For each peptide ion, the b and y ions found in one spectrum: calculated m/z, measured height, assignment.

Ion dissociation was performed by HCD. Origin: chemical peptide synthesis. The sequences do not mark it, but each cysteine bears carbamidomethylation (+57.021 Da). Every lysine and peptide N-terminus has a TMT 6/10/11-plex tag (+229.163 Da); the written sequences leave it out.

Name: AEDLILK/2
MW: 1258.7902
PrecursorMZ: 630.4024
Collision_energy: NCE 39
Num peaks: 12
301.207 17 b_1
376.276 35 y_1
430.250 15 b_2
489.360 31 y_2
545.277 100 b_3
602.444 12 y_3
658.361 48 b_4
715.528 15 y_4
771.445 27 b_5
830.555 5 y_5
884.529 8 b_6
959.597 3 y_6

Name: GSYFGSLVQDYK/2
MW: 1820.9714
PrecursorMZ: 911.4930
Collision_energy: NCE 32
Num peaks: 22
287.192 7 b_1
374.224 15 b_2
376.276 65 y_1
537.287 23 b_3
539.339 100 y_2
654.366 20 y_3
684.355 22 b_4
741.377 11 b_5
782.425 27 y_4
828.409 20 b_6
881.493 17 y_5
941.493 25 b_7
994.577 8 y_6
1040.561 24 b_8
1081.609 7 y_7
1138.631 21 y_8
1168.620 11 b_9
1283.647 55 b_10
1285.699 15 y_9
1446.710 11 b_11
1448.762 7 y_10
1535.794 3 y_11

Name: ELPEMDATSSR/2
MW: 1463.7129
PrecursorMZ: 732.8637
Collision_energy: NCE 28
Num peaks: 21
175.119 22 y_1
262.151 5 y_2
349.183 4 y_3
359.213 100 b_1
450.231 5 y_4
472.297 69 b_2
497.219 3 y_9 2+
521.268 96 y_5
569.350 3 b_3
636.295 6 y_6
698.392 32 b_4
767.335 19 y_7
829.433 10 b_5
896.378 6 y_8
944.460 54 b_6
993.431 78 y_9
1015.497 12 b_7
1106.515 32 y_10
1116.544 7 b_8
1203.576 2 b_9
1290.609 8 b_10

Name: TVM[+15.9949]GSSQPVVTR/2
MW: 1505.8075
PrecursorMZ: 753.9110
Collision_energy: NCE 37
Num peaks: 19
175.119 67 y_1
276.167 17 y_2
331.218 100 b_1
375.235 12 y_3
430.286 61 b_2
571.356 49 y_5
577.322 10 b_3
634.343 5 b_4
699.415 27 y_6
786.447 34 y_7
808.407 10 b_6
873.479 45 y_8
930.500 80 y_9
936.466 49 b_7
1077.536 10 y_10
1132.587 7 b_9
1176.604 9 y_11
1231.655 5 b_10
1332.703 4 b_11

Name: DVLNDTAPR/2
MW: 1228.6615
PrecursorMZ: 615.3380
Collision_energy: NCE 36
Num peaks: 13
175.119 9 y_1
272.172 11 y_2
343.209 5 y_3
345.197 24 b_1
444.257 100 y_4
557.350 13 b_3
559.283 3 y_5
671.393 9 b_4
673.326 4 y_6
786.410 60 y_7
885.479 14 y_8
887.467 10 b_6
958.504 12 b_7